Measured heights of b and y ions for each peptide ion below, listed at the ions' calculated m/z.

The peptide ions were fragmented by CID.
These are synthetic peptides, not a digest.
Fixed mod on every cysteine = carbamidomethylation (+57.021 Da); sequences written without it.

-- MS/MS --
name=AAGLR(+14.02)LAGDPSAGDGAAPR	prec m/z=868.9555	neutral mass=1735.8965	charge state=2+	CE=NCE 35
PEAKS
471.267 | 300 (y5)
643.316 | 10 (y7)
662.336 | 50 (b15++)
697.855 | 40 (b16++)
712.866 | 10 (y15++)
769.408 | 20 (y16++)
797.918 | 10 (y17++)
801.385 | 10 (y9)
839.473 | 1000 (b9)
898.438 | 930 (y10)
1070.486 | 20 (y12)
1141.523 | 20 (y13)
1254.607 | 20 (y14)
1266.644 | 230 (b14)
1465.739 | 20 (b17)

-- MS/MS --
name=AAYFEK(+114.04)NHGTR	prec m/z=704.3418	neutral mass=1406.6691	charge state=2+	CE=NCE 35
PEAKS
276.167 | 50 (y2)
306.145 | 80 (b3)
333.188 | 230 (y3)
413.718 | 50 (y6++)
453.213 | 40 (b4)
469.722 | 110 (b7++)
470.247 | 340 (y4)
478.239 | 70 (y7++)
551.773 | 750 (y8++)
566.762 | 40 (b9++)
582.256 | 70 (b5)
584.290 | 510 (y5)
617.286 | 50 (b10++)
633.305 | 1000 (y9++)
668.823 | 270 (y10++)
824.394 | 120 (b6)
826.428 | 420 (y6)
938.437 | 110 (b7)
955.470 | 380 (y7)
1075.496 | 280 (b8)
1102.539 | 210 (y8)
1132.517 | 100 (b9)
1233.565 | 50 (b10)
1265.602 | 30 (y9)

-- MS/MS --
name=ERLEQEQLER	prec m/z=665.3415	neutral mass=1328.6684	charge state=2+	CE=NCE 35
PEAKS
286.151 | 20 (b2)
304.162 | 20 (y2)
399.235 | 10 (b3)
417.246 | 20 (y3)
528.278 | 90 (b4)
545.304 | 100 (y4)
600.820 | 440 (y9++)
656.336 | 1000 (b5)
674.347 | 30 (y5)
785.379 | 120 (b6)
802.405 | 130 (y6)
913.437 | 60 (b7)
931.448 | 50 (y7)
1026.521 | 50 (b8)
1044.532 | 90 (y8)
1155.564 | 110 (b9)

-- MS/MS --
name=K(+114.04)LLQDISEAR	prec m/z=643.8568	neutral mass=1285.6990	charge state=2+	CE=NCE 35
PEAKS
246.156 | 160 (y2)
356.229 | 260 (b2)
375.199 | 60 (y3)
462.231 | 320 (y4)
469.313 | 400 (b3)
522.788 | 20 (y9++)
575.315 | 280 (y5)
597.372 | 110 (b4)
690.342 | 380 (y6)
712.399 | 130 (b5)
818.400 | 560 (y7)
825.483 | 160 (b6)
912.515 | 50 (b7)
931.484 | 1000 (y8)
1041.557 | 120 (b8)
1044.568 | 80 (y9)
1112.595 | 50 (b9)

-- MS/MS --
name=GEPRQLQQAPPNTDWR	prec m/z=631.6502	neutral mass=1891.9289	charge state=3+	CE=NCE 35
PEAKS
361.198 | 140 (y2)
394.688 | 20 (y6++)
405.217 | 40 (b7++)
440.225 | 40 (b4)
443.214 | 580 (y7++)
469.246 | 80 (b8++)
476.225 | 10 (y3)
478.733 | 50 (y8++)
504.765 | 1000 (b9++)
542.762 | 30 (y9++)
553.291 | 170 (b10++)
568.284 | 50 (b5)
577.273 | 20 (y4)
601.817 | 30 (b11++)
606.791 | 30 (y10++)
658.839 | 10 (b12++)
681.368 | 20 (b6)
691.316 | 20 (y5)
709.363 | 10 (b13++)
727.363 | 10 (y12++)
766.876 | 130 (b14++)
788.369 | 130 (y6)
805.413 | 10 (y13++)
809.426 | 40 (b7)
853.940 | 220 (y14++)
859.916 | 10 (b15++)
885.421 | 840 (y7)
918.461 | 20 (y15++)
937.485 | 40 (b8)
956.458 | 70 (y8)
1008.522 | 330 (b9)
1084.517 | 30 (y9)

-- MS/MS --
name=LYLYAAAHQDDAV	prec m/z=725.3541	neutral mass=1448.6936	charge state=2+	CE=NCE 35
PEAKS
277.155 | 60 (b2)
304.150 | 20 (y3)
390.239 | 50 (b3)
419.177 | 10 (y4)
449.207 | 10 (y9++)
452.240 | 10 (b8++)
547.236 | 30 (y5)
553.302 | 40 (b4)
573.783 | 30 (b10++)
587.280 | 40 (y11++)
624.339 | 80 (b5)
631.296 | 420 (b11++)
666.815 | 1000 (b12++)
668.812 | 40 (y12++)
684.295 | 110 (y6)
695.376 | 130 (b6)
755.332 | 80 (y7)
766.413 | 50 (b7)
826.369 | 100 (y8)
897.406 | 90 (y9)
903.472 | 40 (b8)
1031.531 | 30 (b9)
1060.469 | 100 (y10)
1146.558 | 60 (b10)
1173.553 | 60 (y11)
1261.585 | 100 (b11)
1332.622 | 30 (b12)

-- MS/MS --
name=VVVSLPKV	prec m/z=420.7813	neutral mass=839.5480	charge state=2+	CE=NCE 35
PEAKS
199.144 | 430 (b2)
298.213 | 100 (b3)
321.713 | 90 (y6++)
343.234 | 110 (y3)
362.242 | 70 (b7++)
371.247 | 20 (y7++)
385.245 | 30 (b4)
456.318 | 50 (y4)
498.329 | 50 (b5)
543.350 | 270 (y5)
642.419 | 1000 (y6)
723.476 | 40 (b7)
741.487 | 20 (y7)

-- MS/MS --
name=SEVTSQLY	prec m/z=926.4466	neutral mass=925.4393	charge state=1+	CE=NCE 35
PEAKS
316.150 | 20 (b3)
417.198 | 50 (b4)
423.224 | 40 (y3)
504.230 | 40 (b5)
510.256 | 40 (y4)
611.304 | 80 (y5)
632.289 | 260 (b6)
710.372 | 170 (y6)
745.373 | 1000 (b7)